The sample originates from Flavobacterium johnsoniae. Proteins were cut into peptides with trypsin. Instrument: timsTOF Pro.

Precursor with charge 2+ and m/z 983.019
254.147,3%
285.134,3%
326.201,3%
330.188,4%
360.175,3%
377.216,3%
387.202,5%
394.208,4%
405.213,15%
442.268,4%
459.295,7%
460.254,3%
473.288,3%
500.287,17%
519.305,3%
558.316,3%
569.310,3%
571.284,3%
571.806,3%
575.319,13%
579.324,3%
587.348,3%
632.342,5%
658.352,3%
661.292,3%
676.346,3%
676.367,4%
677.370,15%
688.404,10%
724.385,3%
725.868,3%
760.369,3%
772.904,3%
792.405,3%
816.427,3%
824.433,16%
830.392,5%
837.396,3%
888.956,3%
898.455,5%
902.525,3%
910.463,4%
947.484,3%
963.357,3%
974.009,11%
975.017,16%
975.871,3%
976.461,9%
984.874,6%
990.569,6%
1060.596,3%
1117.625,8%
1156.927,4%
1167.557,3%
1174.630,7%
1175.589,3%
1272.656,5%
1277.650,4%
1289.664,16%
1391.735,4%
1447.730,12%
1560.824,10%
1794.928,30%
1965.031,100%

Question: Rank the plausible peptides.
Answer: AVFSLGTN[Deamidated]GGASTLTQQLAK
How sure: 99%

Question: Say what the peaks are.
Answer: y(4) at 459.295; y(5) at 587.348; y(6) at 688.404; y(8) at 902.525; y(10) at 1060.596; y(11) at 1117.625; y(12) at 1174.630; y(13) at 1289.664; y(15) at 1447.730; y(15) 2+ at 724.385; y(16) at 1560.824; y(17) 2+ at 824.433; y(18) at 1794.928; y(19) 2+ at 947.484; b(4) at 405.213; b(6) at 575.319; b(7) at 676.367; b(11) at 976.461; b(14) at 1277.650; y(4)-NH3 at 442.268; y(13)-NH3 at 1272.656; y(18)-H2O 2+ at 888.956; b(4)-H2O at 387.202; b(5)-H2O at 500.287; b(7)-H2O at 658.352; b(9)-H2O at 830.392; a(4) at 377.216; prec-H2O 2+ at 974.009; prec at 1965.031

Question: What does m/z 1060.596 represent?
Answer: The signal at m/z 1060.596 corresponds to y(10), namely the last 10 residues (ASTLTQQLAK), charge 1+.

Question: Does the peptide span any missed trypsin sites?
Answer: Zero missed sites.